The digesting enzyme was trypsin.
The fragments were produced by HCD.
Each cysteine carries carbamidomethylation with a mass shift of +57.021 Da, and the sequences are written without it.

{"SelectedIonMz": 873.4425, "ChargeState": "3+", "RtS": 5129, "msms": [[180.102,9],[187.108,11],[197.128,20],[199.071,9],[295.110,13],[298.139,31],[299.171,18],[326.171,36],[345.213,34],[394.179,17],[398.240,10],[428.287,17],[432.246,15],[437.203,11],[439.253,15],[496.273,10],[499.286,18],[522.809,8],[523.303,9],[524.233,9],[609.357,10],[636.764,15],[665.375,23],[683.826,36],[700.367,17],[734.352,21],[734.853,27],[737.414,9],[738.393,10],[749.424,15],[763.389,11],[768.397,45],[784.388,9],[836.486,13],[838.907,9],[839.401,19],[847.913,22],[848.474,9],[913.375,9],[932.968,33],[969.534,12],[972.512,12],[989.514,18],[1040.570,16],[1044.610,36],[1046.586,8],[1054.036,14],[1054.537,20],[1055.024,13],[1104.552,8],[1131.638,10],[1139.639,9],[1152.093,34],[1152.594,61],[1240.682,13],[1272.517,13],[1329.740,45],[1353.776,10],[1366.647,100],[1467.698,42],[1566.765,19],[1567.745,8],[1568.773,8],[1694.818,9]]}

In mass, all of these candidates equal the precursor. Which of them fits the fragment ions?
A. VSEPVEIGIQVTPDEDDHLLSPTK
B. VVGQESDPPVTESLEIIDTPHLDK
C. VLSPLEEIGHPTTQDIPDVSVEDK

(A)
Matches among the b and y ions: 15 for A, 1 for B and 0 for C.

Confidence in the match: 99%
Annotation: y12 = 1366.647; y21(2+) isotope = 1152.594; y21(3+) = 768.397; y13 = 1467.698; internal-EPV = 326.171; y12(2+) = 683.826; y3 = 345.213; y21(2+) = 1152.093; y17(2+) = 932.968; b3-H2O = 298.139; y13(2+) isotope = 734.853; y15(2+) = 847.913; y13(2+) = 734.352; y19(2+) isotope = 1054.537; y15-NH3(2+) = 839.401; y14 = 1566.765; y18(2+) = 989.514; internal-GIQ = 299.171; y4 = 432.246; internal-PVEI = 439.253; y19(2+) = 1054.036; b2 = 187.108; internal-PVEIGI = 609.357; y7(2+) = 398.240; internal-PVEIG = 496.273; y15 = 1694.818; y15-H2O(2+) = 838.907